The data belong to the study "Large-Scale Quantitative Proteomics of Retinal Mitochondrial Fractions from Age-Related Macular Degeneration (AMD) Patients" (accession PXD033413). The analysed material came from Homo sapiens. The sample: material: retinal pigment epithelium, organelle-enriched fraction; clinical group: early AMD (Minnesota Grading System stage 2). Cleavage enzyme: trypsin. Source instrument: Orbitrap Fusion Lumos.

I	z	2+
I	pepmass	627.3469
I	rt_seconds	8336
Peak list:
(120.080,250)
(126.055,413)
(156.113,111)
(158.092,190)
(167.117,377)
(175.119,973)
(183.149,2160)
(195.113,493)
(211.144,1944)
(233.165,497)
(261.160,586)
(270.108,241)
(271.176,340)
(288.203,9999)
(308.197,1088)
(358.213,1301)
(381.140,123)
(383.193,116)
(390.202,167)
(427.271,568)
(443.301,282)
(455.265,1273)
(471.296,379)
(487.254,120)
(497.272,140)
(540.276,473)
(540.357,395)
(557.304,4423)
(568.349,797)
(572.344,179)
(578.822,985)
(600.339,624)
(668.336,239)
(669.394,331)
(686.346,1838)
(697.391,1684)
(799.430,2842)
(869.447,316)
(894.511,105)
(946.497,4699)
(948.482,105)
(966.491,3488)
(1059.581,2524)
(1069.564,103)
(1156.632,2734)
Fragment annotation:
175.119	y1 +R
288.203	y2 +L
557.304	y5 +PGD
686.346	y6 +E
799.430	y7 +L
946.497	y8 +F
1059.581	y9 +L
1156.632	y10 +P
578.822	y10++
195.113	b2 +PP
308.197	b3 +L
455.265	b4 +F
568.349	b5 +L
697.391	b6 +E
966.491	b9 +PGD
158.092	y1-NH3
271.176	y2-NH3
540.276	y5-NH3
668.336	y6-H2O
948.482	b9-H2O
167.117	a2
427.271	a4
540.357	a5
669.394	a6
183.149	PL-CO internal
211.144	PL internal
233.165	LF-CO internal
261.160	LF internal
270.108	PGD internal
358.213	PLF internal
383.193	PGDL internal
390.202	FLE internal
471.296	PLFL internal
487.254	FLEP internal
600.339	PLFLE internal
120.080	immonium F
Leading candidate: PPLFLEPGDLR - 0.99
Modified residues: none
Elemental formula: C59H92N14O16
Calculated mass: 1252.6816 Da
Cleavages seen: 8 of 10
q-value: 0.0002
Protein match: Cytochrome c oxidase subunit 2 (MT-CO2, P00403)
Protein positions: 124-134
Precursor neutral mass: 1252.679 Da
Cleavage: one end was not made by the enzyme